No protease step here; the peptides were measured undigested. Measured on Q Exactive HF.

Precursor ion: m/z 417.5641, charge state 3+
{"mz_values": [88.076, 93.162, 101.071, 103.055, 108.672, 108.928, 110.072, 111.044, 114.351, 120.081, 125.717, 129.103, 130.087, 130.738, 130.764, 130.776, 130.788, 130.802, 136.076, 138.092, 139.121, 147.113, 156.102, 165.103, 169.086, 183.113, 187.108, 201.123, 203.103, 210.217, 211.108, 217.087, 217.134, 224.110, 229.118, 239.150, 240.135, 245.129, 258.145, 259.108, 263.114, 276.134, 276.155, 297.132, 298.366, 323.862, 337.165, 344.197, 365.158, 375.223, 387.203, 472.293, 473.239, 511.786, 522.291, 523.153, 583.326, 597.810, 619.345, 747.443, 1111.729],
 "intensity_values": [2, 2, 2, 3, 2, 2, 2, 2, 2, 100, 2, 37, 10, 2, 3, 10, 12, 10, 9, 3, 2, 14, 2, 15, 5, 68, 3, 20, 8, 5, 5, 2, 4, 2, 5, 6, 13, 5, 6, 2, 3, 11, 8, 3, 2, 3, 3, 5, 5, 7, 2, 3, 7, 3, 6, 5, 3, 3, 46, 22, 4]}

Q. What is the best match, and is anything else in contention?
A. EVFQKPFVEK - 99%

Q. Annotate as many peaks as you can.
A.
imm(Q): 101.071
imm(F): 120.081
y1-H2O: 129.103
y1-NH3: 130.087
y1: 147.113
a2: 201.123
b2-H2O: 211.108
internal PF-CO: 217.134
b2: 229.118
internal PF: 245.129
y2-H2O: 258.145
internal FQ: 276.134
y2: 276.155
internal PFV: 344.197
y3: 375.223
internal KPFV: 472.293
internal PFVE: 473.239
y8²⁺: 511.786
y4: 522.291
y5: 619.345
y6: 747.443

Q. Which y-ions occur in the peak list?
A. y1, y2, y3, y4, y5, y6 and y8.